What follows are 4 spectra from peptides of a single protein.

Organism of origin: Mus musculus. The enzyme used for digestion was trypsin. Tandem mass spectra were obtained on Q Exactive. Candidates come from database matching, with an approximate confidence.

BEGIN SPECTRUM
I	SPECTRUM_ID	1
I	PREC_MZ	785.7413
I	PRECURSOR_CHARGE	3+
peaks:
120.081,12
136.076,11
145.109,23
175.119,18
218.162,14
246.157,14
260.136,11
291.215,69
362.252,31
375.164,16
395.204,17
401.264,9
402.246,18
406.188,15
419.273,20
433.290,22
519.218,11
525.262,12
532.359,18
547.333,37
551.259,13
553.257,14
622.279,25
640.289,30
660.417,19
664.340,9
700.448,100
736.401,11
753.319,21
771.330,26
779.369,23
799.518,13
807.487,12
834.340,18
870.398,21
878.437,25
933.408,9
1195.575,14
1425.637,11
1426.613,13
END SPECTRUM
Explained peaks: 291.215 is y_1 +K[iTRAQ4plex] | 362.252 is y_2 +A | 433.290 is y_3 +A | 547.333 is y_4 +N | 660.417 is y_5 +I | 807.487 is y_6 +F | 551.259 is b_5 | 664.340 is b_6 +I | 779.369 is b_7 +D | 878.437 is b_8 +V | 519.218 is internal NEQF | 120.081 is Imm-F | 145.109 is tag ion
Sequence: LGEHNIDVLEGNEQFINAAK[iTRAQ4plex]
Confidence: 0.99

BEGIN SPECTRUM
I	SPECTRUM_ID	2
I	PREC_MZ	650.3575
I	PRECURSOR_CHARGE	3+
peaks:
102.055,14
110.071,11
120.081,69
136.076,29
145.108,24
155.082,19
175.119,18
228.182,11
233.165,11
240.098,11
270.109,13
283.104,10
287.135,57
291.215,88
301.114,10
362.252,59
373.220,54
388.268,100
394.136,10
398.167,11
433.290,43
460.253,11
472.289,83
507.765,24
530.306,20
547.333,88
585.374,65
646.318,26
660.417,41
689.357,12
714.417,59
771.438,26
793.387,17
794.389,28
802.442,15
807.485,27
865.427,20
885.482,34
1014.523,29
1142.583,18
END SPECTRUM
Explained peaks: 291.215 is y_1 +K[iTRAQ4plex] | 362.252 is y_2 +A | 433.290 is y_3 +A | 547.333 is y_4 +N | 660.417 is y_5 +I | 807.485 is y_6 +F | 373.220 is b_2 +[iTRAQ4plex]-ID | 472.289 is b_3 +V | 585.374 is b_4 +L | 714.417 is b_5 +E | 771.438 is b_6 +G | 885.482 is b_7 +N | 1014.523 is b_8 +E | 1142.583 is b_9 +Q | 530.306 is y_4-NH3 | 283.104 is internal EGN-H2O | 301.114 is internal EGN | 102.055 is Imm-E | 120.081 is Imm-F | 145.108 is tag ion
Sequence: [iTRAQ4plex]-IDVLEGNEQFINAAK[iTRAQ4plex]
Confidence: 0.99

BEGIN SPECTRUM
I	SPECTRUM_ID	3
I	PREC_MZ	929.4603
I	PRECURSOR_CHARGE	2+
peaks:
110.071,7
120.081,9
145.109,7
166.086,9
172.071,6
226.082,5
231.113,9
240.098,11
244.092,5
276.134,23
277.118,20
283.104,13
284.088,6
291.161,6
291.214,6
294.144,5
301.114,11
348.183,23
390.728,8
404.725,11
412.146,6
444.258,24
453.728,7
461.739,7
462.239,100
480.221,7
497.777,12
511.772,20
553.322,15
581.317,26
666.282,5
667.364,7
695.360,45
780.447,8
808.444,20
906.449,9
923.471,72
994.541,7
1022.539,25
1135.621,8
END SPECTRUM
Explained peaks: 166.086 is y_1 +F | 294.144 is y_2 +Q | 444.258 is b_3 +[iTRAQ4plex]-LGE | 581.317 is b_4 +H | 695.360 is b_5 +N | 808.444 is b_6 +I | 923.471 is b_7 +D | 462.239 is b_7^2 | 1022.539 is b_8 +V | 511.772 is b_8^2 | 1135.621 is b_9 +L | 276.134 is y_2-H2O | 277.118 is y_2-NH3 | 906.449 is b_7-NH3 | 453.728 is b_7-NH3^2 | 553.322 is a_4 | 667.364 is a_5 | 780.447 is a_6 | 994.541 is a_8 | 172.071 is internal GN | 226.082 is internal NE-H2O | 244.092 is internal NE | 283.104 is internal EGN-H2O | 301.114 is internal EGN | 480.221 is internal HNID | 110.071 is Imm-H | 120.081 is Imm-F | 145.109 is tag ion
Sequence: [iTRAQ4plex]-LGEHNIDVLEGNEQF
Confidence: 0.99

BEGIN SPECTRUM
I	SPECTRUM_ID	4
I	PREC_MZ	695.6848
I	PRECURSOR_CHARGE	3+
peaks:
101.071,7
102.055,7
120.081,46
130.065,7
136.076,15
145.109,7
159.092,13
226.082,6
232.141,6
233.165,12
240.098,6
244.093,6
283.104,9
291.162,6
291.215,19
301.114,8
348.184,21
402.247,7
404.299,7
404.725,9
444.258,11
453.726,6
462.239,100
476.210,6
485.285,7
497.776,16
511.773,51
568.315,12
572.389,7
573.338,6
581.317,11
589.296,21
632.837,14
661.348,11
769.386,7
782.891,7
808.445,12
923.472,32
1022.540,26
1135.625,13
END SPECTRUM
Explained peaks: 444.258 is b_3 +[iTRAQ4plex]-LGE | 581.317 is b_4 +H | 291.162 is b_4^2 | 348.184 is b_5^2 +N | 808.445 is b_6 +I | 404.725 is b_6^2 | 923.472 is b_7 +D | 462.239 is b_7^2 | 1022.540 is b_8 +V | 511.773 is b_8^2 | 1135.625 is b_9 +L | 568.315 is b_9^2 | 632.837 is b_10^2 +E | 661.348 is b_11^2 +G | 782.891 is b_13^2 +NE | 453.726 is b_7-NH3^2 | 226.082 is internal NE-H2O | 244.093 is internal NE | 283.104 is internal EGN-H2O | 301.114 is internal EGN | 101.071 is Imm-Q | 102.055 is Imm-E | 120.081 is Imm-F | 145.109 is tag ion
Sequence: [iTRAQ4plex]-LGEHNIDVLEGNEQFIN
Confidence: 0.99

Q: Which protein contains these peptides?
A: Trypsin (P00761, Sus scrofa).

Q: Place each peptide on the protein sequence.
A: LGEHNIDVLEGNEQF (58-72), LGEHNIDVLEGNEQFIN (58-74), LGEHNIDVLEGNEQFINAAK (58-77), IDVLEGNEQFINAAK (63-77).

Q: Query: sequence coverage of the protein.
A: 20 out of 231 residues (9%).